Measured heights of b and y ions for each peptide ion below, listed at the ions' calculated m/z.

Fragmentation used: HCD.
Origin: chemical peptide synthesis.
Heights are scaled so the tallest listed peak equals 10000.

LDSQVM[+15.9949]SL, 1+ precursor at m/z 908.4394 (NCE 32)
219.134 : 800 y2
229.118 : 7002 b2
316.150 : 2300 b3
366.169 : 8701 y3
444.209 : 10000 b4
465.238 : 3301 y4
543.277 : 7998 b5
593.296 : 300 y5
680.328 : 600 y6
690.313 : 1801 b6
777.345 : 500 b7

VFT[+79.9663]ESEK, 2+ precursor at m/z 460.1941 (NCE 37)
147.113 : 7700 y1
247.144 : 1600 b2
276.155 : 3201 y2
363.187 : 10000 y3
492.230 : 3899 y4

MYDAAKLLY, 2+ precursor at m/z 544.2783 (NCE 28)
182.081 : 9199 y1
295.111 : 7798 b2
295.165 : 1801 y2
397.199 : 600 b7(2+)
408.249 : 300 y3
410.138 : 4600 b3
453.741 : 400 b8(2+)
478.758 : 1000 y8(2+)
481.175 : 800 b4
536.344 : 1899 y4
552.212 : 900 b5
607.381 : 2400 y5
678.419 : 2900 y6
680.307 : 600 b6
793.445 : 10000 y7
906.475 : 2400 b8
956.509 : 3701 y8

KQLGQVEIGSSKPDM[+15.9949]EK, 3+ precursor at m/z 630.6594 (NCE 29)
147.113 : 3462 y1
257.161 : 2692 b2
370.245 : 1346 b3
423.191 : 1154 y3
469.218 : 961 y8(2+)
497.729 : 1539 y9(2+)
554.271 : 4423 y10(2+)
555.325 : 5577 b5
635.271 : 6925 y5
654.393 : 1539 b6
668.327 : 2308 y12(2+)
760.867 : 5577 y14(2+)
783.436 : 6155 b7
807.911 : 1154 b15(2+)
817.409 : 10000 y15(2+)
850.398 : 1539 y7
872.433 : 3845 b16(2+)
881.438 : 1731 y16(2+)
937.430 : 961 y8
994.451 : 5962 y9
1107.535 : 3270 y10
1236.578 : 1346 y11

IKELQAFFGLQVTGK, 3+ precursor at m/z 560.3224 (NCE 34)
147.113 : 800 y1
204.134 : 2000 y2
242.186 : 600 b2
305.182 : 4500 y3
306.689 : 300 b5(2+)
323.200 : 200 y6(2+)
342.208 : 300 b6(2+)
404.250 : 3201 y4
425.245 : 800 y8(2+)
484.313 : 300 b4
532.309 : 3101 y5
598.327 : 800 y11(2+)
612.372 : 800 b5
645.393 : 1899 y6
683.409 : 3201 b6
702.414 : 10000 y7
783.438 : 100 y14(2+)
830.477 : 1801 b7
849.483 : 5801 y8
977.545 : 100 b8
996.551 : 800 y9
1034.567 : 600 b9
1067.588 : 400 y10
1147.651 : 100 b10

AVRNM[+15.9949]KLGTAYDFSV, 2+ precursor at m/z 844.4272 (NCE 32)
118.086 : 400 y1
171.113 : 600 b2
205.118 : 3501 y2
327.214 : 1600 b3
352.187 : 1100 y3
415.239 : 400 b7(2+)
441.257 : 900 b4
443.750 : 300 b8(2+)
467.214 : 200 y4
494.274 : 600 b9(2+)
529.792 : 1600 b10(2+)
588.292 : 1801 b5
611.324 : 1801 b11(2+)
630.277 : 300 y5
668.838 : 10000 b12(2+)
716.387 : 1700 b6
742.372 : 1899 b13(2+)
785.888 : 1000 b14(2+)
829.471 : 2300 b7
859.383 : 300 y8
886.493 : 900 b8
972.467 : 200 y9
987.540 : 900 b9
1058.578 : 1300 b10
1100.562 : 300 y10
1221.641 : 700 b11
1336.668 : 1100 b12